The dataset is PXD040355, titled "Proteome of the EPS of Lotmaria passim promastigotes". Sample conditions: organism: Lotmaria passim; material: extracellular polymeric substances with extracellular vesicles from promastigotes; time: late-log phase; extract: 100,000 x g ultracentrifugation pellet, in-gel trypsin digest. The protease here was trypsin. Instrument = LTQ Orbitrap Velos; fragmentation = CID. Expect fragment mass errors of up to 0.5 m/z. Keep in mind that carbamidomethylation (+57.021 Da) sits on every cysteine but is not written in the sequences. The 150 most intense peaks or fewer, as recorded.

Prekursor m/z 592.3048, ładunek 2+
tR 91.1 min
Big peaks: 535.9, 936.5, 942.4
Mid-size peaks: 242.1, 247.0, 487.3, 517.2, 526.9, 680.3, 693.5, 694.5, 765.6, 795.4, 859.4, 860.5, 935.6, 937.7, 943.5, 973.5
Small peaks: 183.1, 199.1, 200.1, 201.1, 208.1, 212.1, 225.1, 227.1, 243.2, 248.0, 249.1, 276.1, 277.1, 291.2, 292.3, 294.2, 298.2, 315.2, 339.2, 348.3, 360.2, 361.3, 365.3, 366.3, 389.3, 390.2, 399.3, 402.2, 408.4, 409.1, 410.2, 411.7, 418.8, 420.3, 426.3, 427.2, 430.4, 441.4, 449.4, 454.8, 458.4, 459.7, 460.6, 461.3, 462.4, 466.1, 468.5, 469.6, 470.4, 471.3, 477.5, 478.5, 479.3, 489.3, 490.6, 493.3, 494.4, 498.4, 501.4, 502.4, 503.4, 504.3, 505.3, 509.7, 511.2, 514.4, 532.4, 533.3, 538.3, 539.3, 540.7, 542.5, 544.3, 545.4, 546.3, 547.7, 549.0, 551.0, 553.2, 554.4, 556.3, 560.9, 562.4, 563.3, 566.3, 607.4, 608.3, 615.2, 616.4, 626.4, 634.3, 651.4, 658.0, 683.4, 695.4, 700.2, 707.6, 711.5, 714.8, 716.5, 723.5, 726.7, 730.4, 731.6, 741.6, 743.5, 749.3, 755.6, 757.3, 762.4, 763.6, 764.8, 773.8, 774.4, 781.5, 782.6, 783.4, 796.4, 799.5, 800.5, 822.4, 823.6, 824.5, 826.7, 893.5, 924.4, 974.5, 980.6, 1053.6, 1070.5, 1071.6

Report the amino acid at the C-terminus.
Lysine (K).

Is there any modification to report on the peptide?
No modification to report.

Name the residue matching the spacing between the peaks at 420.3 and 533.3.
Gap: 113.0 | Match: leucine or isoleucine (L/I) | Residue mass: 113.1

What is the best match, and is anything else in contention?
LQFDFLESGK - 0.99

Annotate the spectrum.
y_8 = 942.4; y_9++ = 535.9; y_8 iso1 = 943.5; b_2 = 242.1; y_7 = 795.4; y_9-H2O++ = 526.9; y_6 = 680.3; b_4-NH3 = 487.3; b_2-NH3 = 225.1; y_5 = 533.3; y_4 = 420.3; y_9 = 1070.5; y_3 = 291.2; b_5 = 651.4; y_7 iso1 = 796.4; y_9 iso1 = 1071.6; y_4-H2O = 402.2; b_5-NH3 = 634.3

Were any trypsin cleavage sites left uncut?
None were missed.

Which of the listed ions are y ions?
y3, y4, y5, y6, y7, y8 and y9.

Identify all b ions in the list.
b2 and b5.

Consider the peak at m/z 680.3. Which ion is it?
For m/z 680.3, the assignment is y_6: the last 6 residues (FLESGK), charge 1+.